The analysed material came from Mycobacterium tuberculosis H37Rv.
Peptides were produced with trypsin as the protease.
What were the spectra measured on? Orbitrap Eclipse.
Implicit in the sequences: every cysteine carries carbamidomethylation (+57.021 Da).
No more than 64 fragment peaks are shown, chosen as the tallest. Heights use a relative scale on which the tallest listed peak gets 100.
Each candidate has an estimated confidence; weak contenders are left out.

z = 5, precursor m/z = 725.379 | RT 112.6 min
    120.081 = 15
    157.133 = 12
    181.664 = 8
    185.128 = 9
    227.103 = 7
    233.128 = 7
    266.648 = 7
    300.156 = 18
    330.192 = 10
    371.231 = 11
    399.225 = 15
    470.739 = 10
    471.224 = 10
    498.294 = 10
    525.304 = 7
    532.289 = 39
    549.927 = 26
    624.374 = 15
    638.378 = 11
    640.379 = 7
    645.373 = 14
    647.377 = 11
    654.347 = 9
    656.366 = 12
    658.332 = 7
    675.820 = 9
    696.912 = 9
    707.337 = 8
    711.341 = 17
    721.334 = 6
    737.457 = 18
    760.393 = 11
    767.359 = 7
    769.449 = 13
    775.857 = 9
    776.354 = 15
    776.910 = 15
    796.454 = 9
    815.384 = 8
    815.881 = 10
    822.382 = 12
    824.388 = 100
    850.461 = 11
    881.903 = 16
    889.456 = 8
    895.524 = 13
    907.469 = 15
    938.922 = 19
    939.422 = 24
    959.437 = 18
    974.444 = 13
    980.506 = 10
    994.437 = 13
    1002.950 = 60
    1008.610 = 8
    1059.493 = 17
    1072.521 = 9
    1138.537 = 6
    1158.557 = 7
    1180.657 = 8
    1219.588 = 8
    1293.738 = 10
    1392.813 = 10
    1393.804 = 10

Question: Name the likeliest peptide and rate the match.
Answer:
- LADVVSAIGKPELVIIGANDPEAMFLHTEECRK (confident, 99%)

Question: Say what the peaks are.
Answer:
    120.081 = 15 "immonium F"
    157.133 = 12 "a2"
    181.664 = 8 "?"
    185.128 = 9 "b2"
    227.103 = 7 "internal PE"
    233.128 = 7 "?"
    266.648 = 7 "?"
    300.156 = 18 "b3"
    330.192 = 10 "?"
    371.231 = 11 "a4"
    399.225 = 15 "b4"
    470.739 = 10 "?"
    471.224 = 10 "y7-18^2"
    498.294 = 10 "b5"
    525.304 = 7 "?"
    532.289 = 39 "?"
    549.927 = 26 "y13^3"
    624.374 = 15 "?"
    638.378 = 11 "b13-18^2"
    640.379 = 7 "?"
    645.373 = 14 "?"
    647.377 = 11 "b13^2"
    654.347 = 9 "?"
    656.366 = 12 "b7"
    658.332 = 7 "?"
    675.820 = 9 "y10^2"
    696.912 = 9 "b14^2"
    707.337 = 8 "?"
    711.341 = 17 "y11^2"
    721.334 = 6 "y5"
    737.457 = 18 "?"
    760.393 = 11 "?"
    767.359 = 7 "?"
    769.449 = 13 "b8"
    775.857 = 9 "y12^2"
    776.354 = 15 "y12^2 M+1"
    776.910 = 15 "?"
    796.454 = 9 "?"
    815.384 = 8 "y13-18^2"
    815.881 = 10 "y13-17^2"
    822.382 = 12 "y6"
    824.388 = 100 "y13^2"
    850.461 = 11 "?"
    881.903 = 16 "y14^2"
    889.456 = 8 "?"
    895.524 = 13 "?"
    907.469 = 15 "?"
    938.922 = 19 "y15^2"
    939.422 = 24 "y15^2 M+1"
    959.437 = 18 "y7"
    974.444 = 13 "y16^2"
    980.506 = 10 "?"
    994.437 = 13 "y17-17^2"
    1002.950 = 60 "y17^2"
    1008.610 = 8 "?"
    1059.493 = 17 "y18^2"
    1072.521 = 9 "y8"
    1138.537 = 6 "?"
    1158.557 = 7 "?"
    1180.657 = 8 "b12"
    1219.588 = 8 "y9"
    1293.738 = 10 "b13"
    1392.813 = 10 "b14"
    1393.804 = 10 "b14 M+1"

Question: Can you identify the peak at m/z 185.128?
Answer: It is b2 at m/z 185.128: the first 2 residues (LA), charge 1+.

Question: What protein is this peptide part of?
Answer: Adenosine kinase (adoK, P9WID5), residues 129 to 161.